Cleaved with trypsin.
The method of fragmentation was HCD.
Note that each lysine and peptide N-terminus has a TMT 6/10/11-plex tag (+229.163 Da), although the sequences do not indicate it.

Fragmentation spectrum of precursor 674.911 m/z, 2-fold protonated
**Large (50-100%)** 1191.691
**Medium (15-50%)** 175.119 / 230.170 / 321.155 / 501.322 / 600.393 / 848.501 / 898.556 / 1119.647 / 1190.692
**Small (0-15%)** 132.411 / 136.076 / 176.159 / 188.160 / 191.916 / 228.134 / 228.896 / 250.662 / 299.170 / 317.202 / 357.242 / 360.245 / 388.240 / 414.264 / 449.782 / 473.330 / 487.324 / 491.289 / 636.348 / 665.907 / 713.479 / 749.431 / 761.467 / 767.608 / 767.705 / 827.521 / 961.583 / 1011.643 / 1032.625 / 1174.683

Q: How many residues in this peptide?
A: Number of residues: 10.

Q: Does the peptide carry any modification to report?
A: Modifications to report: none.

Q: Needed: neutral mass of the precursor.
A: A neutral mass of 1347.807 Da follows from (m/z − 1.00728) × 2.

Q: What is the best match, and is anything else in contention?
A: SAIVINALYR
ID confidence: 0.99

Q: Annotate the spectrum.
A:
m/z 600.393: b4
m/z 175.119: y1
m/z 898.556: b7
m/z 230.170: whole tag
m/z 848.501: y7
m/z 501.322: b3
m/z 321.155: y2-17
m/z 713.479: b5
m/z 827.521: b6
m/z 388.240: b2
m/z 1032.625: y9
m/z 317.202: b1
m/z 1011.643: b8
m/z 665.907: prec-18^2
m/z 136.076: imm. Y
m/z 228.134: int. IN
m/z 749.431: y6
m/z 473.330: a3
m/z 636.348: y5
m/z 961.583: y8
m/z 299.170: int. INA
m/z 360.245: a2

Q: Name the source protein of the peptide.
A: Aminopeptidase (CYJ91_11800, A0AAP8IZU1), residues 575 to 584 (shared; other genes: 3).

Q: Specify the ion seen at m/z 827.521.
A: The m/z 827.521 peak is b6, meaning the first 6 residues (SAIVIN), charge 1+.

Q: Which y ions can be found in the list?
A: y1, y5, y6, y7, y8 and y9.